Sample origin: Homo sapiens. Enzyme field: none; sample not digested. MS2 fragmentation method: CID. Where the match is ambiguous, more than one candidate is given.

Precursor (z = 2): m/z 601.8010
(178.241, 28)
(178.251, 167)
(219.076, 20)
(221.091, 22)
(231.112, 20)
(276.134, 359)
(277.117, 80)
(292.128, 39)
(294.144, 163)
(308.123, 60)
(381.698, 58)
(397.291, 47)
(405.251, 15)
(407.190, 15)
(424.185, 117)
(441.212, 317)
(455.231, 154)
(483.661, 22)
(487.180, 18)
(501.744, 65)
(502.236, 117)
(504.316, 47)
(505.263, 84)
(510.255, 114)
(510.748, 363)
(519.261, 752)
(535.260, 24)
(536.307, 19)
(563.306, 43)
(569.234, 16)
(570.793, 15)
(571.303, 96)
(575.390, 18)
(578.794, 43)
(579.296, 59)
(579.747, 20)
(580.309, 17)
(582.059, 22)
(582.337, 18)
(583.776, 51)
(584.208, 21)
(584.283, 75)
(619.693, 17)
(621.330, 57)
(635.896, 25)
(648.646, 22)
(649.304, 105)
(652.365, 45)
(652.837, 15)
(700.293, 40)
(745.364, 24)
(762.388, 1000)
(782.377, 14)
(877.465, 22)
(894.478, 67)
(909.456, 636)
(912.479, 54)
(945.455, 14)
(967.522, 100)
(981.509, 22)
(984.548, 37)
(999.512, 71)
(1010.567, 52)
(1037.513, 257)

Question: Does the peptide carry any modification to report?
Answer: No reportable modification.

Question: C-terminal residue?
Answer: The residue is phenylalanine (F).

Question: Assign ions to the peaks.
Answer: 294.144 [y2]; 441.212 [y3]; 782.377 [y6]; 535.260 [b4]; 649.304 [b5]; 762.388 [b6]; 381.698 [b6^2]; 909.456 [b7]; 455.231 [b7^2]; 1037.513 [b8]; 519.261 [b8^2]; 276.134 [y2-H2O]; 277.117 [y2-NH3]; 424.185 [y3-NH3]; 745.364 [b6-NH3]; 510.255 [b8-H2O^2]; 510.748 [b8-NH3^2]

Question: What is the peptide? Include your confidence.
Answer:
1) RTYNNIFQF | 0.99

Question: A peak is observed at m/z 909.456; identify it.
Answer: The ion observed at m/z 909.456 is b7. It represents the first 7 residues (RTYNNIF), charge 1+.

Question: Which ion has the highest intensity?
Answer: mz=762.388; ion=b6; description=the first 6 residues (RTYNNI), charge 1+